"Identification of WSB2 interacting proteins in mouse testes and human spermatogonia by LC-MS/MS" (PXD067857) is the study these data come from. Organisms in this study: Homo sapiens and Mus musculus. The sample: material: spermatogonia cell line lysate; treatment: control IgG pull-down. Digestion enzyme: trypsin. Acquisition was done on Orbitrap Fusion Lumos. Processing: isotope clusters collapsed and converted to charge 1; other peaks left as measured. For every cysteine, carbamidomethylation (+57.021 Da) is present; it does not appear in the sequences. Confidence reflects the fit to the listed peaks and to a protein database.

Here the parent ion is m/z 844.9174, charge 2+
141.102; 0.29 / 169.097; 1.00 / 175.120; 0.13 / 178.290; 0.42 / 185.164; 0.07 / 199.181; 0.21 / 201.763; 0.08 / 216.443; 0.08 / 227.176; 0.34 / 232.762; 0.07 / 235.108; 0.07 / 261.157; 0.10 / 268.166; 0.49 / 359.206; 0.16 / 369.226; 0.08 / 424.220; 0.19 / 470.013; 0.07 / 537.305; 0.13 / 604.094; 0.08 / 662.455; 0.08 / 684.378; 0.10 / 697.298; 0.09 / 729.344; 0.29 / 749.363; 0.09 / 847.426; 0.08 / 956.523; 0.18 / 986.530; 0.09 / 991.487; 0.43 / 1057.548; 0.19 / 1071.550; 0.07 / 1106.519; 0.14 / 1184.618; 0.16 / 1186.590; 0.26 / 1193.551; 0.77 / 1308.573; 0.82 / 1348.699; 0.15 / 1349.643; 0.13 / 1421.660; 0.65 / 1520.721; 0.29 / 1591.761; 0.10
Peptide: PAVLDSDGSYFLYNK
Estimated confidence: 0.90
Molecular formula: C78H113N17O25 | Monoisotopic mass: 1687.8094 Da | Precursor mass error: +6.4 ppm | Matched intensity: 61% | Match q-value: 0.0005 | Precursor neutral mass: 1687.820 Da | Specificity: one end was not made by the enzyme
Ion assignments:
261.16	y2+
424.22	y3+
537.31	y4+
684.38	y5+
847.43	y6+
991.49	y8+
1106.52	y9+
1193.55	y10+
1308.57	y11+
1421.66	y12+
1520.72	y13+
1591.76	y14+
169.10	b2+
268.17	b3+
141.10	a2+